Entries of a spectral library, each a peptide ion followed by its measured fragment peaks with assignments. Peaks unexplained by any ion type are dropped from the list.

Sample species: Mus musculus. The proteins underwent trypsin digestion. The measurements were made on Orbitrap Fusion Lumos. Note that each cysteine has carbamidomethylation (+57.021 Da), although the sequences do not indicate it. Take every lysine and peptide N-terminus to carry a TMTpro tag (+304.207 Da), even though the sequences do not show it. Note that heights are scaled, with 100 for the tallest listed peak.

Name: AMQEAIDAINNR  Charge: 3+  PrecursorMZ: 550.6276
101.071/28 = imm(Q)
102.056/36 = imm(E)
104.053/15 = imm(M)
157.135/14 = internal AI-CO
158.093/9 = y_1-NH3+
175.120/34 = y_1+
185.129/7 = internal AI
229.121/6 = internal ID
240.099/5 = internal QE-H2O
258.111/10 = internal QE
272.137/10 = y_2-NH3+
300.158/10 = internal AID
305.217/12 = tag ion
329.147/7 = internal QEA
348.259/7 = a_1+
376.253/74 = b_1+
386.181/11 = y_3-NH3+
403.211/16 = y_3+
507.294/100 = b_2+
516.287/22 = y_4+
587.328/65 = y_5+
607.362/11 = a_3+
635.352/63 = b_3+
702.354/87 = y_6+
747.375/8 = b_4-NH3+
764.396/48 = b_4+
815.437/26 = y_7+
818.403/4 = b_5-NH3+
835.433/24 = b_5+
886.484/12 = y_8+
Probability: 0.99

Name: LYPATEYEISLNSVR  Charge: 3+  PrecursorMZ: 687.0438
102.055/23 = imm(E)
136.076/86 = imm(Y)
175.120/38 = y_1+
293.114/13 = internal EY
305.217/28 = tag ion
418.301/43 = b_1+
581.366/100 = b_2+
675.384/45 = y_6+
749.459/27 = b_4+
788.468/27 = y_7+
917.510/20 = y_8+
979.553/17 = b_6+
Probability: 0.99